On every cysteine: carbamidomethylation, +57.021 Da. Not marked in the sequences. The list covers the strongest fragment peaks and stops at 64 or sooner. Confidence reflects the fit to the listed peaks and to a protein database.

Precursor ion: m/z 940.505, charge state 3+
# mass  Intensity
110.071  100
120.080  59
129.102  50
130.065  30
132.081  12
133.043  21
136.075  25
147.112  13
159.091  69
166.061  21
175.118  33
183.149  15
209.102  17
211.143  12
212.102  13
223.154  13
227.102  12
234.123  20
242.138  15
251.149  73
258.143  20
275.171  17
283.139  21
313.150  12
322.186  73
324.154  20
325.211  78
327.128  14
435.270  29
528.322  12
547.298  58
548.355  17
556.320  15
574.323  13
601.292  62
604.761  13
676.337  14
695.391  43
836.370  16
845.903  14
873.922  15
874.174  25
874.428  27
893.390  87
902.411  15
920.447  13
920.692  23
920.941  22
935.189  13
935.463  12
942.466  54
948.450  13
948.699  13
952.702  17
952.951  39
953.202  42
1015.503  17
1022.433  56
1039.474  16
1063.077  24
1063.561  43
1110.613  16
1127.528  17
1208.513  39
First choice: LHALLM[+15.9949]PPEPIIINHVISVDPNDQK - strong, 90%
Modifications: oxidation on M6
Chemical formula: C127H207N33O37S
Calculated monoisotopic mass: 2818.5051 Da
Explained intensity: 31%
Bond coverage: 10 of 24
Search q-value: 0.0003
Protein's organism: Homo sapiens
Precursor neutral mass: 2818.493 Da
Peak identities: 110.07 -> immonium H, 322.19 -> b3+, 251.15 -> b2+, 601.29 -> y5+, 129.10 -> y1-H2O+, 695.39 -> b6+, 435.27 -> b4+, 258.14 -> y2-NH3+, 324.15 -> int(PPE), 548.36 -> b5+, 275.17 -> y2+, 1015.50 -> y9+, 902.41 -> y8+, 327.13 -> int(DPN), 223.15 -> a2+, 147.11 -> y1+

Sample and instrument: Source organism: Homo sapiens. Sample details: strain: Expi293F; material: purified recombinant PBAF complex bound to acetylated nucleosome; treatment: DSS cross-linking with ADP-BeF3. Digestion protease: trypsin. Mass spectrometer: Q Exactive. Fragmentation method: HCD.